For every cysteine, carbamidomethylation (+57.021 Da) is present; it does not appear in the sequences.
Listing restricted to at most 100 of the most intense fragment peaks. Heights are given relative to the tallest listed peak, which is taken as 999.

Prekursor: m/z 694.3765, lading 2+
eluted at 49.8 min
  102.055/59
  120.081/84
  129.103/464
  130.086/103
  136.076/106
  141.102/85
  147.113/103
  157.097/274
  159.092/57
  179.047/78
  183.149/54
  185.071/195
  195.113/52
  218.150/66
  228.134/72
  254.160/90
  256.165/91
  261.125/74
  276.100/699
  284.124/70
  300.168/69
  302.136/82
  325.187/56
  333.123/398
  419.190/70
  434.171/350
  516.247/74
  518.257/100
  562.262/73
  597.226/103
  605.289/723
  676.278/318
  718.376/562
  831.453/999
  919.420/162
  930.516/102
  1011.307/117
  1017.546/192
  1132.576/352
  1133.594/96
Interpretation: GVVDSVLISENQK (confidence 99%)
PTMs: none
Molecular formula: C59H102N16O22
Monoisotopic mass: 1386.7355 Da
Precursor mass error: +2.2 ppm
Intensity explained: 54%
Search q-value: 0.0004
Precursor neutral mass: 1386.738 Da
Explained peaks:
102.06 imm. E
129.10 a2
130.09 y1-NH3
147.11 y1
157.10 b2
256.17 b3
284.12 internal-VDS-H2O
302.14 internal-VDS
518.26 y4
605.29 y5
718.38 y6
831.45 y7
930.52 y8
1017.55 y9
1132.58 y10

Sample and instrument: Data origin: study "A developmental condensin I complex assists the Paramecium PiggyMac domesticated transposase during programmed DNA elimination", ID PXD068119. Sample origin: Paramecium tetraurelia. Enzyme: trypsin. Spectra were acquired on timsTOF Pro 2.